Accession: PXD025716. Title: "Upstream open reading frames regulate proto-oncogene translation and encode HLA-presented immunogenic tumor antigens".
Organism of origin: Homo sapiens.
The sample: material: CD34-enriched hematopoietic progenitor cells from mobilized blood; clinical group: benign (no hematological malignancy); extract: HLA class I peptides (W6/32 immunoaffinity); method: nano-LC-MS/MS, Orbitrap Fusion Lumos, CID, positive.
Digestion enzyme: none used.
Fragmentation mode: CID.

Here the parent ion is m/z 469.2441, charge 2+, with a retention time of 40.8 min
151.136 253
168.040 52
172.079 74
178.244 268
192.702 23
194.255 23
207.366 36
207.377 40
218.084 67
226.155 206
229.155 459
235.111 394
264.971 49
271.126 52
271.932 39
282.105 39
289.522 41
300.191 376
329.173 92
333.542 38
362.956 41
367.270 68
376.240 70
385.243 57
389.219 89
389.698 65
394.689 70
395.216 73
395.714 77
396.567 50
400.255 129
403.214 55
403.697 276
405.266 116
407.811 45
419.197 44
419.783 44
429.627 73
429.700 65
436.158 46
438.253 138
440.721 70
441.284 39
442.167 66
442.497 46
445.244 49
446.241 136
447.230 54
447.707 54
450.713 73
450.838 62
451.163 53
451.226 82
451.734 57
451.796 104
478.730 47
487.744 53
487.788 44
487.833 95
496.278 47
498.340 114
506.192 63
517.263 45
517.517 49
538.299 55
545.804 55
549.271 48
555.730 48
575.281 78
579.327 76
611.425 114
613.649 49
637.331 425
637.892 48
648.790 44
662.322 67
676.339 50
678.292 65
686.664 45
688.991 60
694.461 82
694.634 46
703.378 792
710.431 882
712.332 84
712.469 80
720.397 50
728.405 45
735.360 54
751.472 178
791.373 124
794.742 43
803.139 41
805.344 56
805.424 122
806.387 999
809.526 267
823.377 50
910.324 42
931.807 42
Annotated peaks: 806.387 (b8); 703.378 (b7); 235.111 (y2); 403.697 (b8++); 226.155 (b2); 791.373 (y8-H2O); 389.219 (b3); 712.332 (y7); 575.281 (internal-PYSGGL); 394.689 (b8-H2O++); 549.271 (y6)
Possible peptides:
1. KPYSGGLCL [90%]
Elemental formula: C42H68N10O12S
Calculated mass: 936.4739 Da
Share of listed intensity explained: 28%
Bond coverage: 4 of 8
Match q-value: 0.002
Protein: Protein FAM53C (FAM53C, Q9NYF3)
Protein positions: 308-316
Stretches of unproven order: K1-P2, S4-L7